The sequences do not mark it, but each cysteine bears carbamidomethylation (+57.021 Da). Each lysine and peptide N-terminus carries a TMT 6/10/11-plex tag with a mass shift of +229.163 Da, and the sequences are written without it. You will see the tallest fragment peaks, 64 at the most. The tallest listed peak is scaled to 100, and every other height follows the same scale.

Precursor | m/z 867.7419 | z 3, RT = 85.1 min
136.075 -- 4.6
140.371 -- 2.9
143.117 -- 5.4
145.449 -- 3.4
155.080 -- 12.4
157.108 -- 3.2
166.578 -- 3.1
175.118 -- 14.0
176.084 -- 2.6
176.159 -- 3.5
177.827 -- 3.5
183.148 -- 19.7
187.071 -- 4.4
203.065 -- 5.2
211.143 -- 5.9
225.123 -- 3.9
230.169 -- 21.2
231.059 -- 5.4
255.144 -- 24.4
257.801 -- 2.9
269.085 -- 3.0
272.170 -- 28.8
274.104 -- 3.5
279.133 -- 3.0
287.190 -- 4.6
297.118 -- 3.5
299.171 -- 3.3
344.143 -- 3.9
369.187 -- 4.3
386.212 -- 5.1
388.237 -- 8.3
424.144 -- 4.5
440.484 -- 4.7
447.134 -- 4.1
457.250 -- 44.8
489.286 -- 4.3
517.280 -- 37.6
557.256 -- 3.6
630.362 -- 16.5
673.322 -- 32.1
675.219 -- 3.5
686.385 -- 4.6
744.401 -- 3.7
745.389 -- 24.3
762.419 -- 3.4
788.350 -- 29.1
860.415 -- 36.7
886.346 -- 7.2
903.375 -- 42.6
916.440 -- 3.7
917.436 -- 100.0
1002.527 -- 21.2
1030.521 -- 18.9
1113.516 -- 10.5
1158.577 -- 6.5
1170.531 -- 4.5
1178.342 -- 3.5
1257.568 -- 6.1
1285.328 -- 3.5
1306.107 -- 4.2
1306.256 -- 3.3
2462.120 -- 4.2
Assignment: GTELDDGIQADSGPIN(deam)DTDANPR (99%)
Elemental formula: C103[13C]4H170N29[15N]O45
Mass error: -0.1 ppm
Share of listed intensity explained: 87%
Taxon: Homo sapiens
Stretches of unproven order: A10-D11, P14-I15, T18-D19
Fragment annotation:
- y1, 175.118
- y2, 272.170
- y3, 386.212
- y4, 457.250
- y6, 673.322
- y7, 788.350
- y8, 903.375
- y10, 1113.516
- y10(2+), 557.256
- y11, 1170.531
- y12, 1257.568
- b1, 287.190
- b2, 388.237
- b3, 517.280
- b4, 630.362
- b5, 745.389
- b6, 860.415
- b7, 917.436
- b8, 1030.521
- b9, 1158.577
- y1-H2O, 157.108
- y2-NH3, 255.144
- y3-NH3, 369.187
- y8-NH3, 886.346
- a3, 489.286
- a8, 1002.527
- internal GP, 155.080
- internal PI-CO, 183.148
- internal AD, 187.071
- internal DS, 203.065
- internal PI, 211.143
- internal DD, 231.059
- internal ADS, 274.104
- internal GIQ, 299.171
- internal LDD, 344.143
- internal N(deam)DTD, 447.134
- tag ion, 230.169

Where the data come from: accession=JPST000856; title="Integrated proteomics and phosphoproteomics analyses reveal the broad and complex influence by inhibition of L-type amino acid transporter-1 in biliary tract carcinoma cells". The sample originates from Homo sapiens. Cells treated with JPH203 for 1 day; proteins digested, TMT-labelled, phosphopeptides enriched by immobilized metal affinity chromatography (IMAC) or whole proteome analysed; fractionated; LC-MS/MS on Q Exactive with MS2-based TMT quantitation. Experimental condition: strain: KKU-213; material: biliary tract cancer cells; extract: whole proteome. Peptides were generated by digestion with trypsin. These spectra were measured on Q Exactive.